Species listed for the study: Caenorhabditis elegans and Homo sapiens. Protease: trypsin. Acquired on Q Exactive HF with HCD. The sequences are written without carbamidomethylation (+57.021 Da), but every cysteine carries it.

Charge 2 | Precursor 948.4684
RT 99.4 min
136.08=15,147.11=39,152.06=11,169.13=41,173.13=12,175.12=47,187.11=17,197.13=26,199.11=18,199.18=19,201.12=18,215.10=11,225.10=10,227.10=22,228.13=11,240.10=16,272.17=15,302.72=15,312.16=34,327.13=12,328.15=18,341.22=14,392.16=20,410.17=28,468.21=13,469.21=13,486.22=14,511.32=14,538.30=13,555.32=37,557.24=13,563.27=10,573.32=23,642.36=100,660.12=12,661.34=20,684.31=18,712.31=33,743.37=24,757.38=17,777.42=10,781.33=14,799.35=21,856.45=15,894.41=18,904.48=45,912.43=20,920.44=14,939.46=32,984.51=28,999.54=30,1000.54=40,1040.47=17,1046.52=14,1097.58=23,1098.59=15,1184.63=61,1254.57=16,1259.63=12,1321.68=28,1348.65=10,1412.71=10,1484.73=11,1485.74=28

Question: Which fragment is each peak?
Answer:
* 173.13 = SI-28 internal
* 175.12 = y1
* 187.11 = SV internal
* 201.12 = SI internal
* 215.10 = VD internal
* 225.10 = HS internal
* 228.13 = QV internal
* 240.10 = b2
* 327.13 = b3
* 341.22 = IQV internal
* 410.17 = b4-18
* 538.30 = y5-17
* 555.32 = y5
* 557.24 = b5-18
* 642.36 = y6
* 661.34 = y12(2+)
* 684.31 = a6
* 712.31 = b6
* 757.38 = y7
* 781.33 = b7-18
* 799.35 = b7
* 856.45 = y8
* 894.41 = b8-18
* 912.43 = b8
* 939.46 = parent-18(2+)
* 984.51 = y9
* 1040.47 = b9
* 1097.58 = y10
* 1184.63 = y11
* 1254.57 = b11
* 1321.68 = y12

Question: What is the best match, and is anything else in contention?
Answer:
- (pyro)-QQSTFHSIQVDSPPSVR | high, 99%

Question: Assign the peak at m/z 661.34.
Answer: Peak m/z 661.34 -> y12(2+): the last 12 residues (HSIQVDSPPSVR), charge 2+.

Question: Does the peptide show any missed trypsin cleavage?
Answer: No missed cleavages.

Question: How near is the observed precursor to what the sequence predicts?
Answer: Theory gives m/z 948.4659; the error is then +2.6 ppm.